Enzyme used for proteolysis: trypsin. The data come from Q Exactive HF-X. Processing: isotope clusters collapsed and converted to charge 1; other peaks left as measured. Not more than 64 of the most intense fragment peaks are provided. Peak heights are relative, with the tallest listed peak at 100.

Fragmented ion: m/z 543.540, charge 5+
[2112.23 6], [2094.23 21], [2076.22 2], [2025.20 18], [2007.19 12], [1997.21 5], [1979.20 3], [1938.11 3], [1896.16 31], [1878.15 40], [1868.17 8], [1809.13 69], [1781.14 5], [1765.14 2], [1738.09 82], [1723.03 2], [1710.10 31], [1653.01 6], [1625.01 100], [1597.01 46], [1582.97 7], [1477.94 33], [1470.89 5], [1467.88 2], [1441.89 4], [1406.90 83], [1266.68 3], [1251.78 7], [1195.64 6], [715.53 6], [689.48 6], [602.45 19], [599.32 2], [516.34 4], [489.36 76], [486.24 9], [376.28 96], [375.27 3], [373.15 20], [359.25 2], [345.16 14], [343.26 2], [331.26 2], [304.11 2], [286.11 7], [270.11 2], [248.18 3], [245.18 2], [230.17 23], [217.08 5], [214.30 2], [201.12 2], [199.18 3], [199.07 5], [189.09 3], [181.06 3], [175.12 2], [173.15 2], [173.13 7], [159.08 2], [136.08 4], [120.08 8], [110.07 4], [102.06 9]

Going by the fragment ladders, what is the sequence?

Precursor (5+) at m/z 543.540: neutral mass 2712.664 Da.

Stepping through the y ions from the C-terminus, beginning from water plus a proton (19.018):
y1 376.28: +357.26 = K(+229.16)
y2 489.36: +113.08 = L/I
y3 602.45: +113.09 = L/I
y4 689.48: +87.03 = S
Last y ion to MH+: 2024.19 = residues not identified by this step

b series, reading in from the N-terminus, initial value a proton (1.007):
b1 343.26: +342.25 = L/I with the terminal +229.16
b? 1406.90: +1063.64 = residues not identified by this step
b? 1477.94: +71.04 = A
b? 1625.01: +147.07 = F
b? 1738.09: +113.08 = L/I
b? 1809.13: +71.04 = A
b? 1896.16: +87.03 = S
b? 2025.20: +129.04 = E
b? 2112.23: +87.03 = S
MH+ less water exceeds the last b ion by 583.43, corresponding to residues not identified by this step

So far the sequence reads (tmt)-L[1063.64 Da]AFLASESLLK(tmt), with masses in place of the unread parts. Leu and Ile weigh the same, so both are written L.

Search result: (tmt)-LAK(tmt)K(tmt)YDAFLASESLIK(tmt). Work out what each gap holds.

Gap 1063.64 -> AK(tmt)K(tmt)YD (1063.643)
Total: 2712.660 Da calculated, 2712.664 Da from the precursor.

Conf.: firm
Labelled peaks:
| m/z | ion |
|---|---|
| 376.28 | y1+ |
| 489.36 | y2+ |
| 245.18 | y2++ |
| 602.45 | y3+ |
| 689.48 | y4+ |
| 343.26 | b1+ |
| 1406.90 | b6+ |
| 1477.94 | b7+ |
| 1625.01 | b8+ |
| 1738.09 | b9+ |
| 1809.13 | b10+ |
| 1896.16 | b11+ |
| 2025.20 | b12+ |
| 2112.23 | b13+ |
| 359.25 | y1-NH3+ |
| 1878.15 | b11-H2O+ |
| 2007.19 | b12-H2O+ |
| 2094.23 | b13-H2O+ |
| 1597.01 | a8+ |
| 1710.10 | a9+ |
| 1781.14 | a10+ |
| 1868.17 | a11+ |
| 1997.21 | a12+ |
| 159.08 | internal AS |
| 173.13 | internal SL-CO |
| 189.09 | internal SE-CO |
| 199.07 | internal SE-H2O |
| 201.12 | internal SL |
| 217.08 | internal SE |
| 286.11 | internal SES-H2O |
| 304.11 | internal SES |
| 715.53 | internal K(tmt)K(tmt) |
| 102.06 | imm(E) |
| 120.08 | imm(F) |
| 136.08 | imm(Y) |
| 230.17 | tag ion |